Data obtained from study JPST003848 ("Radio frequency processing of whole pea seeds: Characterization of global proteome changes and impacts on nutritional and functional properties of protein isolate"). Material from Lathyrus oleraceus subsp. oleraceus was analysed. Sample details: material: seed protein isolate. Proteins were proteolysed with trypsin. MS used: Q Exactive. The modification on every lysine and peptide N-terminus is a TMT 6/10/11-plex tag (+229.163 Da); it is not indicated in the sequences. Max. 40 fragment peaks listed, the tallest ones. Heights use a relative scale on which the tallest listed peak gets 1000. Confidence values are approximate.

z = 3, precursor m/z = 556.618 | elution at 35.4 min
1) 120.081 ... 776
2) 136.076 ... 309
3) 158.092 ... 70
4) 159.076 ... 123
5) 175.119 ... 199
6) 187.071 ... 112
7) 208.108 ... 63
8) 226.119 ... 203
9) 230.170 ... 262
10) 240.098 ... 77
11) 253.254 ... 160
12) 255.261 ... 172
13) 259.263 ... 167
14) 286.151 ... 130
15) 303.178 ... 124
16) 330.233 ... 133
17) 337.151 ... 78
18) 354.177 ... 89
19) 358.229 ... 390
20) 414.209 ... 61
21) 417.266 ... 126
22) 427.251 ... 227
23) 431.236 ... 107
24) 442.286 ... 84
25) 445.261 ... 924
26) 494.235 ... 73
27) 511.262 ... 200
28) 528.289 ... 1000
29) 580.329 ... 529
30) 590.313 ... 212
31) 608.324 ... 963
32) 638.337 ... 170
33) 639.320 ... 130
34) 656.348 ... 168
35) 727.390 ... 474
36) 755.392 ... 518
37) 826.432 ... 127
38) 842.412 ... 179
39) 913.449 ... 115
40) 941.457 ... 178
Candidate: QSYFAN[Deamidated]AQPQQR
Estimated confidence: very strong
Also possible: none close
Mods: deamidation on N6 | Elemental formula: C70[13C]4H111N20[15N]O23 | Intensity explained: 90% | Observed mass: 1666.832 Da | Order not shown by the fragments: none
Fragment matches: imm F at 120.08 | imm Y at 136.08 | y1-NH3 at 158.09 | int AN[Deamidated]-CO at 159.08 | y1 at 175.12 | int AN[Deamidated] at 187.07 | int QP at 226.12 | tag ion at 230.17 | y2-NH3 at 286.15 | y2 at 303.18 | a1 at 330.23 | y9³⁺ at 354.18 | b1 at 358.23 | y3-NH3 at 414.21 | a2 at 417.27 | b2-H2O at 427.25 | y3 at 431.24 | b2 at 445.26 | y4-NH3 at 511.26 | y4 at 528.29 | a3 at 580.33 | b3-H2O at 590.31 | b3 at 608.32 | y5-NH3 at 639.32 | y5 at 656.35 | y6 at 727.39 | b4 at 755.39 | b5 at 826.43 | y7 at 842.41 | y8 at 913.45 | b6 at 941.46